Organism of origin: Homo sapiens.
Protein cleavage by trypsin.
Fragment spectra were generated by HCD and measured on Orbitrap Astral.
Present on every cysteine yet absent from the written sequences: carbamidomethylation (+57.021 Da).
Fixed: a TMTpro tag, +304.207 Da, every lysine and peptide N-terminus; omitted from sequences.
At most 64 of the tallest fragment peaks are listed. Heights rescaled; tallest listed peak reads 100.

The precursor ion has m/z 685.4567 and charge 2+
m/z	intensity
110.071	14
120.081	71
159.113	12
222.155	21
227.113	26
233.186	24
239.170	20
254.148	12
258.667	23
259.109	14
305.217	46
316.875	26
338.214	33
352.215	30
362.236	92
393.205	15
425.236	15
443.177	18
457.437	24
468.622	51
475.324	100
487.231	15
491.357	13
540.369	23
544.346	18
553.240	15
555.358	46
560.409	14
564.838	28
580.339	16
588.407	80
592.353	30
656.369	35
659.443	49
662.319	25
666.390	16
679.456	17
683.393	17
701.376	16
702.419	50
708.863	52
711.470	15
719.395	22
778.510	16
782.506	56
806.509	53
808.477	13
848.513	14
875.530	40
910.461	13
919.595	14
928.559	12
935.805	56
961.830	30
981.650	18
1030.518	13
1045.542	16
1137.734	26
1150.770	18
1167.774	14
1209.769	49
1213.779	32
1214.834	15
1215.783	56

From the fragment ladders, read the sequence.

The precursor's neutral mass is 1368.899 Da, given m/z 685.4567 and charge 2+.

We read the b series from the N-terminus, starting from a proton (1.007):
b1 362.236: +361.229 = G with the terminal +304.21
b2 475.324: +113.088 = L/I
b3 588.407: +113.083 = L/I
b4 659.443: +71.036 = A
b5 806.509: +147.066 = F
b6 919.595: +113.086 = L/I
Step from the last b ion to MH+ less water: 432.30 = K(+304.21)

Peptide match GLLAFLK; calc. mass 1368.899 Da. The steps do not tell L from I, so the letters chosen there are not shown by the ladders.

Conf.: 99%
Peak labels:
ion	m/z
b2	475.324
b1	362.236
b3	588.407
imm(F)	120.081
y4	782.506
b5	806.509
b4	659.443
whole tag	305.217
a5	778.510
y3	711.470
a3	560.409
b6	919.595